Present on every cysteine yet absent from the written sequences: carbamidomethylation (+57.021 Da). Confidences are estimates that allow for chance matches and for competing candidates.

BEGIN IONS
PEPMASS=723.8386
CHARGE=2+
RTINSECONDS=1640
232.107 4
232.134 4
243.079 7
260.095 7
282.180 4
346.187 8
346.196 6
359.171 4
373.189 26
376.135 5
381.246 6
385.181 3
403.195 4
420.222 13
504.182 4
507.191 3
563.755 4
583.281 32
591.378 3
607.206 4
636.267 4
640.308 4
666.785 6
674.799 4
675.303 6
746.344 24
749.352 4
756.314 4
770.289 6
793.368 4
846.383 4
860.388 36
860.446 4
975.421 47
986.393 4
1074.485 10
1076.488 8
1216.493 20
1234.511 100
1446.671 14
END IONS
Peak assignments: 420.222 = y4, 583.281 = y5, 746.344 = y6, 860.388 = y7, 975.421 = y8, 1074.485 = y9, 1234.511 = y10, 373.189 = b3, 403.195 = y4-NH3, 1216.493 = y10-H2O, 846.383 = b7-H2O, 1446.671 = prec
Call: VLCVDNYYTGSR (99%)
Elemental formula: C62H95N17O21S; Monoisotopic mass: 1445.6609 Da; Bond coverage: 7 of 11; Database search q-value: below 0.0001; From protein: dTDP-glucose 4,6-dehydratase (CCNA_01204, A0A0H3C7D3); Residues: 30-41; Termini: one end was not made by the enzyme

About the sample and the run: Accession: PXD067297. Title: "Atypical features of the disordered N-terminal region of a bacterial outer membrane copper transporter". Sample from Caulobacter vibrioides NA1000. The sample: strain: NA1000; medium: PYE. Enzyme: trypsin. Data were collected on timsTOF Pro.